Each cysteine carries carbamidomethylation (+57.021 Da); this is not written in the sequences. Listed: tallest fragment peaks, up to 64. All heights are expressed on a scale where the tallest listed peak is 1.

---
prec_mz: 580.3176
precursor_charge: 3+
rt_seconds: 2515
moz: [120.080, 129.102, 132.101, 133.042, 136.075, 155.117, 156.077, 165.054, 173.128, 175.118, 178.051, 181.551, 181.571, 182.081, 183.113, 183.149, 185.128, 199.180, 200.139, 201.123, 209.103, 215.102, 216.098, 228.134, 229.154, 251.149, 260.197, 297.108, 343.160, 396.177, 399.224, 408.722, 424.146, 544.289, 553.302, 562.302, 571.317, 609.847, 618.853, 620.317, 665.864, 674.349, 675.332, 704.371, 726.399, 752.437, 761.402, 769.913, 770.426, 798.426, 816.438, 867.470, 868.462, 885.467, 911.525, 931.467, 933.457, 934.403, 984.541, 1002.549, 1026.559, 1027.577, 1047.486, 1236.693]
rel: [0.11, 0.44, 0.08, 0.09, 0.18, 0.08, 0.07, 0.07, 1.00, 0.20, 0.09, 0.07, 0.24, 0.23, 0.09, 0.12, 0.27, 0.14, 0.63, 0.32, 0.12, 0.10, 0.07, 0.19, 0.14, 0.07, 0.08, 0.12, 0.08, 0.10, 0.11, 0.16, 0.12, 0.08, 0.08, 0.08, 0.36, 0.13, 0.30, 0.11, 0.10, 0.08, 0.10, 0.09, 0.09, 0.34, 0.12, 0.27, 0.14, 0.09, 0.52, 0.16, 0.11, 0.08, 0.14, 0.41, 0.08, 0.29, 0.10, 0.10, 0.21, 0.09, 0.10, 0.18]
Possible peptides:
  SLSSQPIDHEGIKSKL (prob. 0.90)
Elemental formula: C75H127N21O26
Calculated monoisotopic mass: 1737.9261 Da
Precursor mass error: +2.8 ppm
Species: Homo sapiens
Measured neutral mass: 1737.931 Da
Order taken from the database: S1-L2, S4-Q5, P6-I7, H9-S14
Assigned peaks: 132.101 y1+, 173.128 a2+, 183.113 b2-H2O+, 201.123 b2+, 260.197 y2+, 609.847 y11-H2O++, 618.853 y11++, 726.399 y13++, 761.402 y14-NH3++, 769.913 y14++, 911.525 y8+, 1026.559 y9+, 1236.693 y11+

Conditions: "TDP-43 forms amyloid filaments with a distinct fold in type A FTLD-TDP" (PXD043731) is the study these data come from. The origin of the sample is Homo sapiens. Proteolytic enzyme: chymotrypsin. Tandem mass spectra were obtained on Orbitrap Eclipse by means of HCD fragmentation.